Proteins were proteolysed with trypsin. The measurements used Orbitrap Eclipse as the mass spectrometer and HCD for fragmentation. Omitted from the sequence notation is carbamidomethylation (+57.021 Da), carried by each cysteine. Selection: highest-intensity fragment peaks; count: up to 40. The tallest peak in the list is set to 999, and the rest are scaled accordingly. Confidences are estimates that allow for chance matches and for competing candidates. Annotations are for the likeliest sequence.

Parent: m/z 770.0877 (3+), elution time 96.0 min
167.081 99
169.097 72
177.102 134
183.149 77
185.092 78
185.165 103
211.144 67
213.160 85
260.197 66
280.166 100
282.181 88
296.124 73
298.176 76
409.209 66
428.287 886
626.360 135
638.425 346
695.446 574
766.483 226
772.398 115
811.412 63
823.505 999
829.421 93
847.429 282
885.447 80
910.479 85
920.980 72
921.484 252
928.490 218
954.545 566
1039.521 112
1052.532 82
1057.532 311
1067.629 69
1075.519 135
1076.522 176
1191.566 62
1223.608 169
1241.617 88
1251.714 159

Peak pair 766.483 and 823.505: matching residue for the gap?
The spacing comes out at 57.022. That corresponds to glycine (G), residue mass 57.021.

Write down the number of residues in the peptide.
Its length is 23 residues.

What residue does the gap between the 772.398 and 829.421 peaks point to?
Observed difference: 57.023. Matching residue: glycine (G). Residue mass: 57.021.

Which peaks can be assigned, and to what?
167.081 [internal PS-18]; 169.097 [internal PA]; 183.149 [internal PI-28]; 185.092 [internal PS]; 185.165 [a2]; 211.144 [internal PI]; 213.160 [b2]; 260.197 [y2]; 280.166 [internal PSI-18]; 282.181 [b3-18]; 298.176 [internal PSI]; 428.287 [y4]; 626.360 [y13^2]; 638.425 [y6]; 695.446 [y7]; 766.483 [y8]; 772.398 [b7]; 811.412 [b8-18]; 823.505 [y9]; 829.421 [b8]; 910.479 [b9-18]; 928.490 [b9]; 954.545 [y10]; 1039.521 [b10-18]; 1057.532 [b10]; 1067.629 [y11]; 1223.608 [b12-18]; 1241.617 [b12]; 1251.714 [y13]

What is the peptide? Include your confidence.
IVSWSQAGVEPSIMGAGPIPAIK
Conf.: near certain

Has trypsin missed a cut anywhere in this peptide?
Missed sites: 0.

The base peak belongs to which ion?
The signal at m/z 823.505 corresponds to y9, namely the last 9 residues (GAGPIPAIK), charge 1+.

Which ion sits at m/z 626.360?
The ion observed at m/z 626.360 is y13^2. It represents the last 13 residues (PSIMGAGPIPAIK), charge 2+.